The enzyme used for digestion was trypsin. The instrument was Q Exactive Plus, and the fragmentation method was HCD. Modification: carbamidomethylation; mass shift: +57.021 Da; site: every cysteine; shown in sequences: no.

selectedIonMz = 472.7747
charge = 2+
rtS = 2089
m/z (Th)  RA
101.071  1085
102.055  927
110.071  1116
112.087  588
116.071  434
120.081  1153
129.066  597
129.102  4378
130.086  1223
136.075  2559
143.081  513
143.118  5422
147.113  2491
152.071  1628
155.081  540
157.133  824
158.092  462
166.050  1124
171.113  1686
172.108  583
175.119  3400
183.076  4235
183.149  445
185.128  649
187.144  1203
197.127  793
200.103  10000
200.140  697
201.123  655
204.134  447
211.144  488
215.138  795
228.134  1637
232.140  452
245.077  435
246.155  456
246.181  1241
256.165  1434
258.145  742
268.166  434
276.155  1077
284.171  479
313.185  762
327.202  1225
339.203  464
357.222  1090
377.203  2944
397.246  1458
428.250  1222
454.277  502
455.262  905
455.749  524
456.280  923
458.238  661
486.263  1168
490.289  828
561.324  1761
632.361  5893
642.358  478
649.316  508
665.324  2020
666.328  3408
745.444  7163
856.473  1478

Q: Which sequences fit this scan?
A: AQIAAITEK - 99%

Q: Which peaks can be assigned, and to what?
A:
147.113 y1 +K
276.155 y2 +E
377.203 y3 +T
490.289 y4 +I
561.324 y5 +A
632.361 y6 +A
745.444 y7 +I
200.103 b2 +AQ
313.185 b3 +I
455.262 b5 +AA
129.102 y1-H2O
130.086 y1-NH3
258.145 y2-H2O
856.473 y8-NH3
428.250 y8-H2O^2
183.076 b2-NH3
172.108 a2
143.081 internal AA
157.133 internal IA-CO
185.128 internal IA
187.144 internal IT-CO
197.127 internal IT-H2O
215.138 internal IT
256.165 internal IAA
101.071 imm. Q
102.055 imm. E

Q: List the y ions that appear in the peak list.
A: y1, y2, y3, y4, y5, y6 and y7.

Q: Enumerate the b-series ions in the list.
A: b2, b3 and b5.